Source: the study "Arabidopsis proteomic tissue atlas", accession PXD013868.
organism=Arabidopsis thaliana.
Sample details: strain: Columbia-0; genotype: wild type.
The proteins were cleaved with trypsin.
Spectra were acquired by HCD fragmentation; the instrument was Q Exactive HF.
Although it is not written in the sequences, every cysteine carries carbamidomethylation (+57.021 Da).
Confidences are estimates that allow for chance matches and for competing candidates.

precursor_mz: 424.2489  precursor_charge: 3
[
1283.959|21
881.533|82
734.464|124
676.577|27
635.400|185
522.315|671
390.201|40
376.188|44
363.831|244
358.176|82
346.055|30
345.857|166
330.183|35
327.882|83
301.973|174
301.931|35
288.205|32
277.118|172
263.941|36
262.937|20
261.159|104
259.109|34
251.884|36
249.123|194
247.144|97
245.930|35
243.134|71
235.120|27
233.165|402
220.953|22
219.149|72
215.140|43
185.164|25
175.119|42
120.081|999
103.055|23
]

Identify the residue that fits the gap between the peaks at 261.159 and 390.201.
The distance between the peaks is 129.042, which fits the residue mass of glutamate (E), 129.043.

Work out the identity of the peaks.
175.119	y_1
288.205	y_2
522.315	y_4
635.400	y_5
734.464	y_6
881.533	y_7
261.159	b_2
390.201	b_3
233.165	a_2
215.140	internal-LE-28
219.149	internal-FV-28
235.120	internal-PH
243.134	internal-LE
247.144	internal-FV
249.123	internal-EF-28
259.109	internal-EF-18
277.118	internal-EF
358.176	internal-EFV-18
376.188	internal-EFV
120.081	immonium F

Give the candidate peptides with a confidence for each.
FLEFVLPHIR [secure, 99%]

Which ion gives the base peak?
Assignment for m/z 120.081: immonium F, i.e. the immonium ion of phenylalanine.

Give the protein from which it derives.
NADPH-dependent oxidoreductase 2-alkenal reductase (AER, Q39172), residues 296 to 305 (shared; other genes: 1).

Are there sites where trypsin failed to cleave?
No site was missed.